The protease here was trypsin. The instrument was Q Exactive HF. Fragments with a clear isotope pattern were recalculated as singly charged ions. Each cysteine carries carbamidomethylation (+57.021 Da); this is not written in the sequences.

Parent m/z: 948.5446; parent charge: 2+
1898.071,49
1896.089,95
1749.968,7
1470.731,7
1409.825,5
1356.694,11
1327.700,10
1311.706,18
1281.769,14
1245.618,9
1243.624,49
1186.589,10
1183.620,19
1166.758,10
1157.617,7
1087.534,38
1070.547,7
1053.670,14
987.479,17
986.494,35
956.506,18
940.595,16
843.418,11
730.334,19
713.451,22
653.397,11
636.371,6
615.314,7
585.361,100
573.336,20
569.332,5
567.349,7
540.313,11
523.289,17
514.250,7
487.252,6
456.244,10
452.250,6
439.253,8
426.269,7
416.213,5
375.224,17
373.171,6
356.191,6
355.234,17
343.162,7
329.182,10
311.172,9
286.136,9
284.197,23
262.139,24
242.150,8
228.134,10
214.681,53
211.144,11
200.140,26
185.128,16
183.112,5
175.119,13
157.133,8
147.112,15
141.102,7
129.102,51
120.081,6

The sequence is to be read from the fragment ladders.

The precursor's neutral mass is 1895.075 Da, given m/z 948.5446 and charge 2+.

y series | from C-terminus | start H2O + H+ (19.018):
y1 147.112: +128.094 = K
y2 262.139: +115.027 = D
y3 375.224: +113.085 = L/I
y5 585.361: +210.137 = a mass that would fit L/I + P
y6 713.451: +128.090 = K
y8 940.595: +227.144 = a mass that would fit A + R, or K + V, or L/I + N, or Q + V
y9 1053.670: +113.075 = L/I
y10 1166.758: +113.088 = L/I
y11 1281.769: +115.011 = D
y12 1409.825: +128.056 = Q
Mass difference, last y ion to MH+: 486.26 = a gap that this step does not resolve

In the b series, reading runs from the N-terminus and begins at a proton (1.007):
b2 200.140: +199.133 = a mass that would fit A + K
b3 329.182: +129.042 = E
b4 416.213: +87.031 = S
b5 487.252: +71.039 = A
b6 615.314: +128.062 = Q
b7 730.334: +115.020 = D
b8 843.418: +113.084 = L/I
b9 956.506: +113.088 = L/I
b10 1070.547: +114.041 = N
b11 1183.620: +113.073 = L/I
b12 1311.706: +128.086 = K
b(n) 1749.968: +438.262 = a gap that this step does not resolve
Last b -> MH+ - H2O (whole peptide): 128.10 = K

Result: <199.133>ESAQDLLNLK<210.137>LDK, incomplete where a mass is shown. Leu and Ile weigh the same, so both are written L.

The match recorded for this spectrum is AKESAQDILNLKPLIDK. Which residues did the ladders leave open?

- AK: calculated 199.132, observed 199.133
- PL: calculated 210.137, observed 210.137
Its calculated mass is 1895.073 Da, and the precursor gives 1895.075.

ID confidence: very strong
Ions assigned: 129.102: y1-H2O+; 147.112: y1+; 183.112: b2-NH3+; 200.140: b2+; 262.139: y2+; 311.172: b3-H2O+; 329.182: b3+; 375.224: y3+; 416.213: b4+; 439.253: internal-PLID; 456.244: internal-DILN; 487.252: b5+; 567.349: y5-H2O+; 585.361: y5+; 615.314: b6+; 713.451: y6+; 730.334: b7+; 843.418: b8+; 940.595: y8+; 956.506: b9+; 1053.670: y9+; 1070.547: b10+; 1166.758: y10+; 1183.620: b11+; 1281.769: y11+; 1311.706: b12+; 1409.825: y12+; 1749.968: b16+; 1896.089: parent+